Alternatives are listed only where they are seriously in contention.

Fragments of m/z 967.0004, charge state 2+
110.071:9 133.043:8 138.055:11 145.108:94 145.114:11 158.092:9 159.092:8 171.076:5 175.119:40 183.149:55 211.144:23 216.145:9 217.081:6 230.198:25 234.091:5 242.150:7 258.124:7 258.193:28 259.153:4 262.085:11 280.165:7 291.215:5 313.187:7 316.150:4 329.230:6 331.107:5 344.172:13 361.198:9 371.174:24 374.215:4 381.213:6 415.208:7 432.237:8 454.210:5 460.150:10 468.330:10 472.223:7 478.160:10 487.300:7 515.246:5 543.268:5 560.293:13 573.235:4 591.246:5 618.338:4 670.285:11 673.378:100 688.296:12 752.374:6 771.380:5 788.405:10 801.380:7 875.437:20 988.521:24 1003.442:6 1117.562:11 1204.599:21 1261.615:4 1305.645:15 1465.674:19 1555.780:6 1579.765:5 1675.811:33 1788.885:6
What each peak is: 175.119 y1; 361.198 y2; 432.237 y3; 560.293 y4; 673.378 y5; 788.405 y6; 875.437 y7; 988.521 y8; 1117.562 y9; 1204.599 y10; 1305.645 y11; 1465.674 y12; 1675.811 y14; 258.193 b1; 468.330 b3; 158.092 y1-NH3; 344.172 y2-NH3; 415.208 y3-NH3; 543.268 y4-NH3; 771.380 y6-NH3; 1555.780 b13-NH3; 230.198 a1; 183.149 int PI-CO; 211.144 int PI; 217.081 int SE; 234.091 int C(cam)T-CO; 242.150 int IQ; 258.124 int AW; 262.085 int C(cam)T; 313.187 int IQA; 316.150 int ISD; 371.174 int PIC(cam); 472.223 int PIC(cam)T; 478.160 int C(cam)TSE; 688.296 int PIC(cam)TSE; 133.043 immonium C(cam); 159.092 immonium W; 145.108 tag ion
Peptide call: (itraq4)-IPIC(cam)TSEISDIQAWR (prob. 99%)
PTMs: an iTRAQ 4-plex tag on the N-terminus and carbamidomethylation on C4
Mass error: -1.8 ppm
Bond coverage: 13 of 14
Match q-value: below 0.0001
Protein: Serine protease 52 (Prss52, Q9D9M0)
Protein's organism: Mus musculus
Neutral mass: 1931.986 Da
Order taken from the database: P2-I3

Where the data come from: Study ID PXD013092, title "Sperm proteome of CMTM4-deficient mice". The analysed material came from Mus musculus. Recorded for this sample: material: sperm; itraq mix: Cmtm4 knockout and wild type. Digestion protease: trypsin. The measurements were made on Q Exactive.